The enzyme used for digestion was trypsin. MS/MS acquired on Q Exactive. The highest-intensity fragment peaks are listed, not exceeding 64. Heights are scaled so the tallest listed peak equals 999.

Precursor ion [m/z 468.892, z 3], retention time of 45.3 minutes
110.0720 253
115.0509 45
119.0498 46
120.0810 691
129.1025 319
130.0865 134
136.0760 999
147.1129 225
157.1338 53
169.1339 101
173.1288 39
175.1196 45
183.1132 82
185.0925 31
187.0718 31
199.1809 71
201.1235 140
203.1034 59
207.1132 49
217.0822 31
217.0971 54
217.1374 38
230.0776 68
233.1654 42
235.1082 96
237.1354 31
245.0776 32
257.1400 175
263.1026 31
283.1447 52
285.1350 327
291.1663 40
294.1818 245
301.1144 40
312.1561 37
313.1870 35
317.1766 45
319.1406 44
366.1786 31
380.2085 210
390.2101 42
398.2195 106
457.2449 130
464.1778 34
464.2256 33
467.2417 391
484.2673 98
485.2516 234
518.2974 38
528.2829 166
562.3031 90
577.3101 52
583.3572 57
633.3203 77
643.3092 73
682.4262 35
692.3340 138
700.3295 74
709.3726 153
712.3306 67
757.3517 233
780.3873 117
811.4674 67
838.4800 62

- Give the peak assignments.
  110.0720: immonium H
115.0509: int(GG)
120.0810: immonium F
129.1025: y1-H2O+
130.0865: y1-NH3+
136.0760: immonium Y
147.1129: y1+
173.1288: int(IS-CO)
183.1132: int(IS-H2O)
187.0718: int(DA)
201.1235: int(IS)
207.1132: int(AY-CO)
230.0776: int(GGD)
235.1082: int(AY)
257.1400: a2+
285.1350: b2+
294.1818: y2+
301.1144: int(GGDA)
380.2085: b3-H2O+
398.2195: b3+
457.2449: y3+
467.2417: b4-H2O+
485.2516: b4+
528.2829: y4+
643.3092: y5+
700.3295: y6+
757.3517: y7+

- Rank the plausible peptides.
  HFISYGGDAYFK
Est. probability: 0.99
Runners-up: none in contention

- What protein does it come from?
  Gfo/Idh/MocA family oxidoreductase (FUT82_16475, A0AAE6IW30, Treponema phagedenis), residues 155 to 166; it is shared, with other genes numbering 1.

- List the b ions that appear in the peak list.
  b2, b3 and b4.

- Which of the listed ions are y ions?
  y1, y2, y3, y4, y5, y6 and y7.